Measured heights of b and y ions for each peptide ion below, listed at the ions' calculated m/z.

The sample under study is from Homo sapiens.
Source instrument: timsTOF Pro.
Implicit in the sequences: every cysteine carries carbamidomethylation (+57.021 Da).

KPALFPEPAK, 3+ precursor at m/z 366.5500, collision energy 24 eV
[279.176] 34 <b5^2+>; [297.192] 65 <b3>; [315.203] 58 <y3>; [410.276] 61 <b4>; [444.245] 100 <y4>; [541.298] 61 <y5>; [557.345] 46 <b5>; [783.440] 41 <b7>

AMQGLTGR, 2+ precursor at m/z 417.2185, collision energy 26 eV
[232.140] 36 <y2>; [333.188] 33 <y3>; [388.165] 31 <b4>; [446.272] 34 <y4>; [503.294] 50 <y5>; [631.352] 100 <y6>; [762.393] 29 <y7>

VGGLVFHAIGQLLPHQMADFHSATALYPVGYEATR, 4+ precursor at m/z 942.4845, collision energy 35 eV
[327.203] 29 <b4>; [426.271] 60 <b5>; [446.730] 43 <y8^2+>; [528.261] 45 <y9^2+>; [573.340] 29 <b6>; [596.846] 100 <b12^2+>; [639.310] 47 <y5>; [696.331] 23 <y6>;
[770.443] 80 <b15^2+>; [795.400] 40 <y7>; [891.944] 38 <y16^2+>; [892.452] 69 <y8>; [894.520] 32 <b9>; [899.993] 66 <b17^2+>; [993.025] 40 <b19^2+>; [1055.516] 6 <y9>;
[1168.600] 36 <y10>

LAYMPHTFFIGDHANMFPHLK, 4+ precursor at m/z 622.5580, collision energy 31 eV
[260.197] 36 <y2>; [397.256] 91 <y3>; [479.232] 58 <b4>; [494.309] 88 <y4>; [547.782] 61 <y9^2+>; [576.285] 45 <b5>; [605.295] 44 <y10^2+>; [633.806] 19 <y11^2+>;
[641.377] 17 <y5>; [713.344] 100 <b6>; [772.417] 42 <y6>; [837.417] 56 <y14^2+>; [886.460] 87 <y7>; [887.940] 67 <y15^2+>; [957.497] 52 <y8>; [1004.996] 63 <y17^2+>;
[1187.567] 54 <y20^2+>; [1379.689] 20 <y12>

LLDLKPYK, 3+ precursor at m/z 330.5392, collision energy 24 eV
[310.176] 57 <y2>; [382.221] 64 <y6^2+>; [407.229] 100 <y3>; [535.324] 56 <y4>; [648.408] 16 <y5>; [763.435] 35 <y6>

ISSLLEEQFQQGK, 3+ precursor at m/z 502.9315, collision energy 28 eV
[288.155] 50 <b3>; [332.193] 74 <y3>; [460.251] 100 <y4>; [607.320] 47 <y5>; [735.378] 74 <y6>

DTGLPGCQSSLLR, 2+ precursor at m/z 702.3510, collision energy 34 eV
[274.103] 96 <b3>; [288.203] 40 <y2>; [387.187] 49 <b4>; [484.240] 6 <b5>; [488.319] 6 <y4>; [541.262] 49 <b6>; [575.351] 22 <y5>; [703.410] 100 <y6>;
[863.440] 71 <y7>; [920.462] 30 <y8>; [1017.515] 87 <y9>; [1187.620] 15 <y11>

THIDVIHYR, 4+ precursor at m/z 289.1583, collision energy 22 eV
[238.124] 73 <y3^2+>; [239.114] 100 <b2>; [294.666] 96 <y4^2+>; [338.182] 46 <y2>; [352.198] 47 <b3>; [467.225] 27 <b4>; [475.241] 64 <y3>; [588.325] 37 <y4>

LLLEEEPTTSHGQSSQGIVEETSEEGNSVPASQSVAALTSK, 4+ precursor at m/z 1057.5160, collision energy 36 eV
[227.175] 48 <b2>; [335.193] 29 <y3>; [340.259] 47 <b3>; [448.277] 47 <y4>; [469.302] 12 <b4>; [519.314] 43 <y5>; [580.320] 100 <y12^2+>; [590.351] 53 <y6>;
[598.345] 24 <b5>; [629.854] 5 <y13^2+>; [689.419] 45 <y7>; [727.387] 53 <b6>; [730.391] 44 <y15^2+>; [776.451] 34 <y8>; [869.418] 57 <b16^2+>; [897.929] 47 <b17^2+>;
[904.510] 21 <y9>; [925.488] 27 <b8>; [954.471] 31 <b18^2+>; [991.542] 22 <y10>; [1004.005] 31 <b19^2+>; [1159.632] 81 <y12>; [1258.700] 25 <y13>; [1291.609] 31 <b24^2+>;
[1534.713] 45 <b29^2+>; [1618.757] 26 <b31^2+>